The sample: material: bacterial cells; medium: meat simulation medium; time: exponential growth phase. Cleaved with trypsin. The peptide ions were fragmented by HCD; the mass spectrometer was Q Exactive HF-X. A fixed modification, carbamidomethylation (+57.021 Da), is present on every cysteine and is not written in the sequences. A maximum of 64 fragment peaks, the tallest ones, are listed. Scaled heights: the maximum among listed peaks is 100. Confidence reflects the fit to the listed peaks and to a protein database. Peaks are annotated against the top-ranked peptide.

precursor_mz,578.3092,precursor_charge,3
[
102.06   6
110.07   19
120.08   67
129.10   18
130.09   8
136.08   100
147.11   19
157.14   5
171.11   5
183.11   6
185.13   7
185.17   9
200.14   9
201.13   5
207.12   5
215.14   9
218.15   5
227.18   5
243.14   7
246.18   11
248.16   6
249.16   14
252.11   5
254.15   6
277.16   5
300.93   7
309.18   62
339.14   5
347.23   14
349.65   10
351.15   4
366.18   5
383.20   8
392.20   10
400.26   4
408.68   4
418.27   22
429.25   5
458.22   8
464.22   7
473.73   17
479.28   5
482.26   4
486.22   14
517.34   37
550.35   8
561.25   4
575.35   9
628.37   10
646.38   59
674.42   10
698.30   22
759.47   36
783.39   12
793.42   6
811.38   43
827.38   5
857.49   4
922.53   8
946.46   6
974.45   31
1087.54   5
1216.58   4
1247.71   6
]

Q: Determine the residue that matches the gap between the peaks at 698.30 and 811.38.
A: gap=113.08; residue=leucine or isoleucine (L/I); residue mass=113.08

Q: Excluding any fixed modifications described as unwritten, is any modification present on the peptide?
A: No.

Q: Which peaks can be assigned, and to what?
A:
y1: 147.11
y2: 246.18
y3: 347.23
y4: 418.27
y5: 517.34
y6: 646.38
y7: 759.47
y8: 922.53
y11: 1247.71
y14^2: 793.42
b4: 486.22
b6: 698.30
b6^2: 349.65
b7: 811.38
b8: 974.45
b9: 1087.54
b10: 1216.58
y1-H2O: 129.10
y1-NH3: 130.09
y4-H2O: 400.26
y4-NH3^2: 201.13
y6-H2O: 628.37
a2: 207.12
a4: 458.22
a7: 783.39
a8: 946.46
int(VA): 171.11
int(LE-CO): 215.14
int(LE): 243.14
int(IY-CO): 249.16
int(NH): 252.11
int(IY): 277.16
int(SNH): 339.14
imm. E: 102.06
imm. H: 110.07
imm. F: 120.08
imm. Y: 136.08

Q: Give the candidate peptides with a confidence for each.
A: FSNHPDIYLEVATVK (0.99)

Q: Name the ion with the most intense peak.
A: That peak, m/z 136.08, is imm. Y: the immonium ion of tyrosine.

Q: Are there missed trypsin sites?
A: None.

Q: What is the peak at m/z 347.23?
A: Peak m/z 347.23 -> y3: the last 3 residues (TVK), charge 1+.

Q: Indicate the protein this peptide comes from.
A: DNA-directed DNA polymerase (dnaX, A0AAW9KB33, Carnobacterium maltaromaticum), residues 342 to 356.